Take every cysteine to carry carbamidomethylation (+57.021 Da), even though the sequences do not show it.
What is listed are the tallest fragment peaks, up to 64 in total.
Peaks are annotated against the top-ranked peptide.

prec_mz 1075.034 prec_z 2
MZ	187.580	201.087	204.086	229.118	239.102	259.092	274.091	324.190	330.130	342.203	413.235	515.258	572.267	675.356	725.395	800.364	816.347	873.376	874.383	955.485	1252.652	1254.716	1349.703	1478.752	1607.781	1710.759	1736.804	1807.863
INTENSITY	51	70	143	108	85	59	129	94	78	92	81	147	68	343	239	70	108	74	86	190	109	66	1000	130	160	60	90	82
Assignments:
mz,ion
515.258,y4
725.395,y6
955.485,y8
1252.652,y11
1349.703,y12
675.356,y12²⁺
1478.752,y13
1607.781,y14
1807.863,y16
229.118,b2
342.203,b3
413.235,b4
800.364,b7
324.190,b3-H2O
201.087,AE internal
259.092,EE internal
330.130,AEE internal
First choice: EVIAEEEPPTVTEPLPENR, 0.99
Mods: none; Theoretical neutral mass: 2148.0586 Da; Cleavages seen: 10 of 18; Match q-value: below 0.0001; Protein match: A-kinase anchor protein 12 (AKAP12, Q02952); Position in protein: 940-958; Order not shown by the fragments: E1-V2, P9-V11, T12-E13, P14-L15, P16-R19

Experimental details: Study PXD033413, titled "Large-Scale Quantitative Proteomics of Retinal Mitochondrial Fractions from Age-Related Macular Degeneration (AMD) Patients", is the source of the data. Sample from Homo sapiens. Experimental condition: material: retinal pigment epithelium, organelle-enriched fraction; clinical group: no AMD (Minnesota Grading System stage 1). Protease for the digest: trypsin. Instrument for these spectra: Orbitrap Fusion Lumos.